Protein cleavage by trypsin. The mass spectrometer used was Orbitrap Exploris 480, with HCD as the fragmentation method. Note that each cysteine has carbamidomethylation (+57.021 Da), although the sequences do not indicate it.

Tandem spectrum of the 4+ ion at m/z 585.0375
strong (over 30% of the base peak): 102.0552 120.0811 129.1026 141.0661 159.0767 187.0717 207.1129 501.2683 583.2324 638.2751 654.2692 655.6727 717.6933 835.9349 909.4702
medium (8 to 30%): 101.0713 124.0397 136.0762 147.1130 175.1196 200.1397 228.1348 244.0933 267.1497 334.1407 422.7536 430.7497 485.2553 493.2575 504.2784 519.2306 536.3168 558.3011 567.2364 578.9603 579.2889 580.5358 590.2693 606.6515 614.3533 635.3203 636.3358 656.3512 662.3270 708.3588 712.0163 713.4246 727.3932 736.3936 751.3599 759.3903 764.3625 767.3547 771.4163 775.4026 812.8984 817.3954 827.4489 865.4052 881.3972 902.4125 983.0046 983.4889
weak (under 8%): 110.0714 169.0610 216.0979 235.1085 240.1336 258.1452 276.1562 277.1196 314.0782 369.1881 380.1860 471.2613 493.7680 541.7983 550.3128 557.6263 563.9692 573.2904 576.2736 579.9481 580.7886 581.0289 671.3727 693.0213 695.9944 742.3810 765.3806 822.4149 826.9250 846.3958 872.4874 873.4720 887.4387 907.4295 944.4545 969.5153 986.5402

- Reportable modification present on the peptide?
  No modifications to list.

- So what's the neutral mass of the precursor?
  2336.121 Da, obtained as 4 × (m/z − 1.00728).

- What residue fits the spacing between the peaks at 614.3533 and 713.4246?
  The distance between the peaks is 99.0713, which fits the residue mass of valine (V), 99.0684.

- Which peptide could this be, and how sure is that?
  * GEGEFFEAEKEEKNVLPQEK	confident

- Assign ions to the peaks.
  imm Q at 101.0713; imm E at 102.0552; imm F at 120.0811; y1-H2O at 129.1026; y1 at 147.1130; a2 at 159.0767; b2-H2O at 169.0610; b2 at 187.0717; a3 at 216.0979; b3 at 244.0933; y2-H2O at 258.1452; y2 at 276.1562; int. GEF at 334.1407; int. EKNV at 471.2613; y4 at 501.2683; y14^3 at 557.6263; prec-H2O^4 at 580.5358; prec-H2O^4+i at 580.7886; y15^3 at 606.6515; y5 at 614.3533; y16^3 at 655.6727; y11^2 at 671.3727; y6 at 713.4246; y18^3 at 717.6933; y13^2 at 771.4163; y14-H2O^2 at 826.9250; y14^2 at 835.9349; y15^2 at 909.4702; y16^2 at 983.0046
Probably co-isolated: KMEKELINLATM(ox)CR [z=3] - y1 at 175.1196; y4 at 583.2324; y5 at 654.2692; y6 at 767.3547; b7 at 872.4874; y7 at 881.3972; b8 at 986.5402